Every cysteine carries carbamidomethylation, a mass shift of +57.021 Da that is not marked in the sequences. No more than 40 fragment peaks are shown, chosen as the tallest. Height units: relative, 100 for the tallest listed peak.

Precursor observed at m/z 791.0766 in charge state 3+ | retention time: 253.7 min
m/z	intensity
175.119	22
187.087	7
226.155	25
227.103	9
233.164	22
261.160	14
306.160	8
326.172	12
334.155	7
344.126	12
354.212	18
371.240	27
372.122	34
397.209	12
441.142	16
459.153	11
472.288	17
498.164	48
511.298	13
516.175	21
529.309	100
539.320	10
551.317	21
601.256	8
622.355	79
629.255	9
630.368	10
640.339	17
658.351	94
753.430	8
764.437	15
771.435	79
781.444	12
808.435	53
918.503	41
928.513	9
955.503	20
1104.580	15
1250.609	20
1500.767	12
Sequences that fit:
1. CEVSGIPKPEVAWFLEGTPVR (strong, 90%)
Calculated monoisotopic mass: 2370.2042 Da | Precursor mass error: +1.6 ppm | Share of listed intensity explained: 69% | Protein's organism: Homo sapiens | Precursor neutral mass: 2370.208 Da | Stretches of unproven order: C1-A12, P19-V20
Fragment annotation:
  175.12 y1
  371.24 y3
  472.29 y4
  529.31 y5
  658.35 y6
  771.44 y7
  918.50 y8
  1104.58 y9
  354.21 y3-17
  511.30 y5-18
  640.34 y6-18
  753.43 y7-18
  1250.61 b12-17
  226.16 int PK
  227.10 int PE
  233.16 int FL-28
  261.16 int FL
  306.16 int WF-28
  326.17 int PEV
  334.16 int WF
  397.21 int PEVA
  551.32 int PKPEV
  622.36 int PKPEVA

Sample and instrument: Sampled organism(s): Homo sapiens. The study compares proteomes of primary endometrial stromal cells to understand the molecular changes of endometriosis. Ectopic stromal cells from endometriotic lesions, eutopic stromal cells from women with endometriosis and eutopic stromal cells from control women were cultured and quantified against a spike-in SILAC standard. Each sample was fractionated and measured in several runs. Recorded for this sample: material: eutopic endometrial stromal cells; method: SILAC spike-in standard, Q Exactive LC-MS/MS. enzyme=trypsin. Which fragmentation method? HCD.